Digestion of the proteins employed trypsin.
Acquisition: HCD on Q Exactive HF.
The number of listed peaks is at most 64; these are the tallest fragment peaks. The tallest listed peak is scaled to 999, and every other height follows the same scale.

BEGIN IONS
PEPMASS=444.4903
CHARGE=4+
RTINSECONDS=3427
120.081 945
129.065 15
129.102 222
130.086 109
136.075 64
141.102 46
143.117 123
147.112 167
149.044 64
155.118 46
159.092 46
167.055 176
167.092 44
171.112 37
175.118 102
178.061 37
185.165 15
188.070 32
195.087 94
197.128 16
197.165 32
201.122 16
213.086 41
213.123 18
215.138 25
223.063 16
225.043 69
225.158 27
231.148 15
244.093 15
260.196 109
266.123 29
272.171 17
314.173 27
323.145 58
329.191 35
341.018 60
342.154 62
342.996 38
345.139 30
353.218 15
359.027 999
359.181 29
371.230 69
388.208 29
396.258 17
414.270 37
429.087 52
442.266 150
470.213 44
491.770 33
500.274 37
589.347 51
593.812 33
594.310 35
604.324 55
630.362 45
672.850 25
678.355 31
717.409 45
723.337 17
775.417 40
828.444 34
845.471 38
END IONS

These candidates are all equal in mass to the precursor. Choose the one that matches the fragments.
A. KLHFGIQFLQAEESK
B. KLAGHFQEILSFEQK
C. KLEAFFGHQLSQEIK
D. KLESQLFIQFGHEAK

Select C (KLEAFFGHQLSQEIK). Ion types: b and y; matched: 1 for A, 1 for B, 9 for C and 2 for D.

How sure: 0.99
Fragment annotation: 120.08 -> immonium F, 129.10 -> y1-H2O, 130.09 -> y1-NH3, 147.11 -> y1, 213.12 -> b4-NH3²⁺, 225.16 -> b2-NH3, 260.20 -> y2, 314.17 -> internal-LEA, 323.15 -> internal-GHQ, 342.15 -> internal-FGH, 345.14 -> internal-SQE, 353.22 -> b3-H2O, 371.23 -> b3, 388.21 -> b7-H2O²⁺, 414.27 -> a4, 442.27 -> b4, 470.21 -> internal-FGHQ, 491.77 -> y8²⁺, 500.27 -> y4-NH3, 593.81 -> y10²⁺, 594.31 -> y10²⁺ M+1, 604.32 -> y5, 717.41 -> y6, 775.42 -> b7-H2O, 828.44 -> y7-NH3, 845.47 -> y7